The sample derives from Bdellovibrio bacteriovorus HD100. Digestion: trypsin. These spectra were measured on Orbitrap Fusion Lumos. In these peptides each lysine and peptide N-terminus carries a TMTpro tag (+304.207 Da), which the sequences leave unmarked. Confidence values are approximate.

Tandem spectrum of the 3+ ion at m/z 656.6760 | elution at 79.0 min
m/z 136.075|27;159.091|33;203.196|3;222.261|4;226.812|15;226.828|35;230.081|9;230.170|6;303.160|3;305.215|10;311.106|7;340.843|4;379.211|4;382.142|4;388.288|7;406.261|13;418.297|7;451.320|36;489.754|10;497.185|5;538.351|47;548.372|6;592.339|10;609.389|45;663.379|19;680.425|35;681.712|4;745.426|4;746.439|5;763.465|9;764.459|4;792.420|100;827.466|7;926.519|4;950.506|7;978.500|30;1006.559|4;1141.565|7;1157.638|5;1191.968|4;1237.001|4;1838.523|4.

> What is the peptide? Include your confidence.
TWAEWYM(+15.99)AASK, probability 0.99

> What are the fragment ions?
136.08 -> imm Y; 159.09 -> imm W; 305.22 -> whole tag; 311.11 -> YM(+15.99) internal; 382.14 -> YM(+15.99)A internal; 406.26 -> b1; 451.32 -> y1; 497.19 -> WYM(+15.99) internal; 538.35 -> y2; 592.34 -> b2; 609.39 -> y3; 663.38 -> b3; 680.43 -> y4; 763.47 -> y5-CH4SO; 792.42 -> b4; 827.47 -> y5; 926.52 -> y6-CH4SO; 950.51 -> a5; 978.50 -> b5; 1141.57 -> b6

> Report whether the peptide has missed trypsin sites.
Missed cleavages: none.

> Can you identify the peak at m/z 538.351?
The m/z 538.351 peak is y2, meaning the last 2 residues (SK), charge 1+.